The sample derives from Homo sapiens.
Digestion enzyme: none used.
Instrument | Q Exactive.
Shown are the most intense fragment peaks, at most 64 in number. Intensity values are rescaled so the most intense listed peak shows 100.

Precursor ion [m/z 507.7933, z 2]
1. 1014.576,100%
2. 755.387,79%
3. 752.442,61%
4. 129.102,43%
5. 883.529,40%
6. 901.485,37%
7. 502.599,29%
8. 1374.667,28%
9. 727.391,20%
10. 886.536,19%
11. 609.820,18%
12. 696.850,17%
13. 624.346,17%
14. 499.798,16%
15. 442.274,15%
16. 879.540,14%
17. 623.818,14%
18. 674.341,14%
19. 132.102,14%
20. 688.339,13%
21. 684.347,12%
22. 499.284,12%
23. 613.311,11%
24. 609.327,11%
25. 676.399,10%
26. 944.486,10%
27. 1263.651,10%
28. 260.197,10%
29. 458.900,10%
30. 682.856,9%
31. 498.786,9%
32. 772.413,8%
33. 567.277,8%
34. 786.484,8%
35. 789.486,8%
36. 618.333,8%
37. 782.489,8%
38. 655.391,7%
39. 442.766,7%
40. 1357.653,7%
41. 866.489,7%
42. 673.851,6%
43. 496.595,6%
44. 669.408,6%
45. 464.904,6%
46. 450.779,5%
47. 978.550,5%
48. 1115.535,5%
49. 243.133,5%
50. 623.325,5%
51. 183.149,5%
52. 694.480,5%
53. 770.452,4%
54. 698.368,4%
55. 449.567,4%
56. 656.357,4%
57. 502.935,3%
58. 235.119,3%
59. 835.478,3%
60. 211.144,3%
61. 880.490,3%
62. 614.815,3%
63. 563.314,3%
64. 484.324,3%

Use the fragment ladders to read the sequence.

Neutral mass 1013.572 Da (precursor m/z 507.7933, 2+).

Beginning at water plus a proton (19.018), read the y ions from the C-terminus:
y1 132.102: +113.084 = L/I
y2 260.197: +128.095 = K
y ion 786.484: +526.287 = an open gap
y ion 883.529: +97.045 = P
Step from the final y ion to the whole peptide (MH+): 131.05 = M

Beginning at a proton (1.007), read the b ions from the N-terminus:
b ion 613.311: +612.304 = an open gap
b ion 684.347: +71.036 = A
b ion 755.387: +71.040 = A
Gap from the last b ion to MH+ - H2O: 241.18 = possibly K + L/I (order not shown)

The complement of y 786.484 lies 384.21 from b 613.311: an open gap

Reading, N- to C-terminus: MP[384.21]AAKL (unresolved stretches are given as masses). Any L could be I.

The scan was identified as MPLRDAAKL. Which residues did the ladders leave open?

LRD weighs 384.212, for the gap of 384.21.
Whole peptide: calculated 1013.569 Da, measured 1013.572.

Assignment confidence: secure, 99%
Fragment matches: 132.102 (y1), 260.197 (y2), 442.274 (y8²⁺), 498.786 (parent-H2O²⁺), 499.284 (parent-NH3²⁺), 613.311 (b5), 624.346 (internal-PLRDAA), 655.391 (y6-H2O), 656.357 (a6), 684.347 (b6), 727.391 (a7), 755.387 (b7), 786.484 (y7), 883.529 (y8), 1014.576 (parent)